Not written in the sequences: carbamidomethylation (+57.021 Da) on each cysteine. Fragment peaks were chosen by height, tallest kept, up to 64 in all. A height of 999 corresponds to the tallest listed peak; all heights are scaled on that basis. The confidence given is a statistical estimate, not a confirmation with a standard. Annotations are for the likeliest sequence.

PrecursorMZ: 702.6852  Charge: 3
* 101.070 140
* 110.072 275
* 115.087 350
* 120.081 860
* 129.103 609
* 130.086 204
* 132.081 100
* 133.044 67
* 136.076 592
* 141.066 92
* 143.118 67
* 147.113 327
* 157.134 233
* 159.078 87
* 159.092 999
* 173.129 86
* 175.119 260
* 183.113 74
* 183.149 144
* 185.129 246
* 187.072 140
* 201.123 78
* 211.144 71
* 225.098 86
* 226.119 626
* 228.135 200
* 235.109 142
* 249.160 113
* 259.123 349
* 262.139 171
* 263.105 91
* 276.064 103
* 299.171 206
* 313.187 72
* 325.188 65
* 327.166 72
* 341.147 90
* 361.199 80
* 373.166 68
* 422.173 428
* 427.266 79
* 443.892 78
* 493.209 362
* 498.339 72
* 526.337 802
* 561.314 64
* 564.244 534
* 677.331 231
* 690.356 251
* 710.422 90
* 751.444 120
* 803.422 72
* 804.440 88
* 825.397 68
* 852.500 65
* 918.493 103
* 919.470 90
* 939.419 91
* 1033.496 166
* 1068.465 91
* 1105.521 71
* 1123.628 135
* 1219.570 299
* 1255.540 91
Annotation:
m/z 159.092: imm(W)
m/z 120.081: b3-H2O++
m/z 526.337: b6
m/z 226.119: internal-PQ
m/z 129.103: y1-H2O
m/z 564.244: y5
m/z 422.173: y3
m/z 493.209: y4
m/z 147.113: y1
m/z 185.129: internal-LA
m/z 157.134: internal-LA-CO
m/z 677.331: y6
m/z 299.171: internal-AGVA
m/z 130.086: y1-NH3
m/z 228.135: internal-AGV
m/z 262.139: y2
m/z 235.109: internal-DF-CO
m/z 101.070: imm(Q)
m/z 751.444: b8
m/z 276.064: internal-CD
m/z 1068.465: y9
m/z 263.105: internal-DF
m/z 939.419: y8
m/z 427.266: b5
m/z 183.113: b2-NH3
m/z 498.339: a6
m/z 327.166: internal-PQT
m/z 133.044: imm(C(cam))
m/z 325.188: internal-VPQ
m/z 852.500: b9
Interpretation: KAGVAVPQTWEDFLAACDK
Confidence: very high, 99%
Monoisotopic mass: 2105.0252 Da
Precursor error: +4.1 ppm
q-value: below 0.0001
Protein: Probable sugar-binding periplasmic protein (HMPREF9195_00152, A0AA87NSF0)
Protein positions: 157-175
Neutral mass: 2105.034 Da

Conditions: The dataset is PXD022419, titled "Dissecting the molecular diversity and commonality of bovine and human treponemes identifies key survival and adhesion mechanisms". Conditions of this sample: material: cell pellet. Proteins were cut into peptides with trypsin. Acquired on Q Exactive.